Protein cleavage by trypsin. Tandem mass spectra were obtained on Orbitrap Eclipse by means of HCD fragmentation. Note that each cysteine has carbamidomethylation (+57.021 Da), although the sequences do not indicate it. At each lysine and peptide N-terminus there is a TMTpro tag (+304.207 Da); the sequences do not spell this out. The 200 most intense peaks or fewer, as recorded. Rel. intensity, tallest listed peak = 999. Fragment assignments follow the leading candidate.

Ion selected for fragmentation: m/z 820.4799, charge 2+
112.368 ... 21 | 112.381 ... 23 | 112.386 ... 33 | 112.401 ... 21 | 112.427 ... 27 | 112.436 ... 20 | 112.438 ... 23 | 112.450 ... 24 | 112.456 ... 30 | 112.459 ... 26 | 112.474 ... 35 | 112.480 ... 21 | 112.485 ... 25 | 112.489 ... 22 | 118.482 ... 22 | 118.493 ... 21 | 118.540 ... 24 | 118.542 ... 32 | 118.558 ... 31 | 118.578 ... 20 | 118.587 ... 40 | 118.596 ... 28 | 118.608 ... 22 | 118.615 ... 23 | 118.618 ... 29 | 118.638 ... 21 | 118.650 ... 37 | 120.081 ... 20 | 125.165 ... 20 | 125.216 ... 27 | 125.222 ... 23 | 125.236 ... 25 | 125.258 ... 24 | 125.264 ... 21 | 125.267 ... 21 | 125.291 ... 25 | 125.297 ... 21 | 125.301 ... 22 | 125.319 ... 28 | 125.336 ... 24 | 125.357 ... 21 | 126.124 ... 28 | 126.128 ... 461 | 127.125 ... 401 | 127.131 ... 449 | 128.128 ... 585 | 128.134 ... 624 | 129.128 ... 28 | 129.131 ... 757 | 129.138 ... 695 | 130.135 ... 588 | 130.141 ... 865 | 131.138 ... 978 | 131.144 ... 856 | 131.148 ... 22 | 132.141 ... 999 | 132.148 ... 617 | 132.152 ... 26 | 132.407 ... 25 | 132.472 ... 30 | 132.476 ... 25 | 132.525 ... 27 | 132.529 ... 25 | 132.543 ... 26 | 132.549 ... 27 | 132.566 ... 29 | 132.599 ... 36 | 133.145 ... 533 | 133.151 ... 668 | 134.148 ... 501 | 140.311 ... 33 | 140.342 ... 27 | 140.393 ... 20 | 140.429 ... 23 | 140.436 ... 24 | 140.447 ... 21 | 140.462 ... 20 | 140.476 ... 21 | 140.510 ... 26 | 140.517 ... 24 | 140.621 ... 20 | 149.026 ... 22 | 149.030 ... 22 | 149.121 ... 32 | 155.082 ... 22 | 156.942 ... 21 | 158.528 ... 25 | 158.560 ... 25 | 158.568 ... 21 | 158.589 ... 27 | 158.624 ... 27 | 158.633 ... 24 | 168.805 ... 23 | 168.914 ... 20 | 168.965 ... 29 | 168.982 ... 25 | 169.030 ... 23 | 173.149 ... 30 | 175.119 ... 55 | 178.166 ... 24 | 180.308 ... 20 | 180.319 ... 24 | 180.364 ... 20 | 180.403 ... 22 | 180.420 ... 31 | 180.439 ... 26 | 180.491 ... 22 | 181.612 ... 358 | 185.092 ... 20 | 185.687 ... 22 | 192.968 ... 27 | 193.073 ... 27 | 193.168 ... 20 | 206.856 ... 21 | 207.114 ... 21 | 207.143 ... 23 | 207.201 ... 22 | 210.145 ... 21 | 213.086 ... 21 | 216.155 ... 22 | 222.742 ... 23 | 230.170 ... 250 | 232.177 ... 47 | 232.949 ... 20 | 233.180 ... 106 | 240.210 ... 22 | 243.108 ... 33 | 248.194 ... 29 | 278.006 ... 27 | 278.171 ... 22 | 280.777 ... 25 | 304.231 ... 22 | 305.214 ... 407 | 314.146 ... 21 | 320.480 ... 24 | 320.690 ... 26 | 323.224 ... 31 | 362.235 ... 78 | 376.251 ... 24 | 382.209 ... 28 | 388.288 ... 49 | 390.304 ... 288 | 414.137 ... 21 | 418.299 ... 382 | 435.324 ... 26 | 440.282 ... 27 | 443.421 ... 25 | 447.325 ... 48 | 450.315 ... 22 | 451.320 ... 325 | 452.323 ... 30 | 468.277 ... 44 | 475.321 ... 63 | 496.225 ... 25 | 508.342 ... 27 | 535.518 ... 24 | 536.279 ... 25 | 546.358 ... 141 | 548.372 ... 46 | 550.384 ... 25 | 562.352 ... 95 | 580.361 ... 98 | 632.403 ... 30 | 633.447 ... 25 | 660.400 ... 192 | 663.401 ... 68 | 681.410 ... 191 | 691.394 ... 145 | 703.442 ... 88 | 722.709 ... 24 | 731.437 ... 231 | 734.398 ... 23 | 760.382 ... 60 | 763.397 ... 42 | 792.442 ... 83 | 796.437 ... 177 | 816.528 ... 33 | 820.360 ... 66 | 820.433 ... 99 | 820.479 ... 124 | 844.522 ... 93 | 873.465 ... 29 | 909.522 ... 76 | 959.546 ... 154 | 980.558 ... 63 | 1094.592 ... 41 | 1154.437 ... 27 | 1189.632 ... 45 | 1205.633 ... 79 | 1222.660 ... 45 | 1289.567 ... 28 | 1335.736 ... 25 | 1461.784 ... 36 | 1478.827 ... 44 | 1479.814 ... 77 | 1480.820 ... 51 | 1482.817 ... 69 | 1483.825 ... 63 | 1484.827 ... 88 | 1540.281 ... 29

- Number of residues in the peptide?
  It has 9 residues.

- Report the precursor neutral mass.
  1638.945 Da; that is (m/z − 1.00728) times 2.

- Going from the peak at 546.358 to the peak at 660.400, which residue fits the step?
  They sit 114.042 apart, and that matches asparagine (N) (residue mass 114.043).

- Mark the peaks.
  126.124 reporter ion, 126.128 reporter ion, 127.125 reporter ion, 127.131 reporter ion, 128.128 reporter ion, 128.134 reporter ion, 129.128 reporter ion, 129.131 reporter ion, 129.138 reporter ion, 130.135 reporter ion, 130.141 reporter ion, 131.138 reporter ion, 131.144 reporter ion, 131.148 reporter ion, 132.141 reporter ion, 132.148 reporter ion, 132.152 reporter ion, 133.145 reporter ion, 133.151 reporter ion, 134.148 reporter ion, 243.108 int QN, 305.214 intact tag, 314.146 int QNA, 390.304 a1, 418.299 b1, 451.320 y1, 452.323 y1 M+1, 546.358 b2, 562.352 y2-H2O, 580.361 y2, 632.403 a3, 660.400 b3, 663.401 y3-H2O, 681.410 y3, 703.442 a4, 731.437 b4, 796.437 y4, 816.528 a5, 820.479 prec++, 844.522 b5, 909.522 y5, 959.546 b6, 980.558 y6, 1094.592 y7, 1189.632 b8, 1205.633 y8-NH3, 1222.660 y8

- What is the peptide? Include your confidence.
  IQNAIDTEK
How sure: confident
Could also be: none

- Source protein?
  ATP synthase peripheral stalk subunit b, mitochondrial (ATP5PB, P24539), residues 146 to 154.

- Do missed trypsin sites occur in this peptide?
  It has none.

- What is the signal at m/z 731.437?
  The m/z 731.437 peak is b4, meaning the first 4 residues (IQNA), charge 1+.

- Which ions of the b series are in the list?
  b1, b2, b3, b4, b5, b6 and b8.